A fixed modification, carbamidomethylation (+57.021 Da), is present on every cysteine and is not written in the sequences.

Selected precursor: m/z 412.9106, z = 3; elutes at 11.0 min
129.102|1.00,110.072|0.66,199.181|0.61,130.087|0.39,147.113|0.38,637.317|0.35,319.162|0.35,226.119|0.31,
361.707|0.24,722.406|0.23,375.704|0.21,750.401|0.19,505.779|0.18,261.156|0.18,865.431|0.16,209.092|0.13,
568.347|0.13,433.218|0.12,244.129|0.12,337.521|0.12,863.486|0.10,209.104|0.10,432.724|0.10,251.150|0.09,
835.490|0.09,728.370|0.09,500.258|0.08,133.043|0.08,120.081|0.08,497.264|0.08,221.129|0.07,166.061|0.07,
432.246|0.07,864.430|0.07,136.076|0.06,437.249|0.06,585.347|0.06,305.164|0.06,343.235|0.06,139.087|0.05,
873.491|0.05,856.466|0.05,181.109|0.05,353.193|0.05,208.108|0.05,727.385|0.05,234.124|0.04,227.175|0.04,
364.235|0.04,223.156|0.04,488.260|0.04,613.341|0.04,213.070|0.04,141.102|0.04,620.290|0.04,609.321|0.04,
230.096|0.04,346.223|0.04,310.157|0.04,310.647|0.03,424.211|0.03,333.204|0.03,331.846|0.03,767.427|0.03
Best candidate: LIHARGTNLNK
How sure: 0.99
Mods: none
Chemical formula: C53H93N19O15
Monoisotopic mass: 1235.7099 Da
Error: +0.1 ppm
Explained intensity: 50%
Order not shown by the fragments: A4-N8
Peak annotations: 147.113 is y1; 261.156 is y2; 873.491 is y8; 437.249 is y8++; 505.779 is y9++; 337.521 is y9+++; 227.175 is b2; 364.235 is b3; 863.486 is b8; 432.246 is b8++; 129.102 is y1-H2O; 130.087 is y1-NH3; 244.129 is y2-NH3; 856.466 is y8-NH3; 497.264 is y9-NH3++; 346.223 is b3-H2O; 199.181 is a2; 835.490 is a8; 110.072 is imm. H

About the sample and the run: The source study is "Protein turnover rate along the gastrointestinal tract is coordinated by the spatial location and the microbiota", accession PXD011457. Sample origin: Mus musculus. Sample details: fraction: SAX fraction pH 11. Cleavage enzyme: trypsin. Fragmentation type: HCD.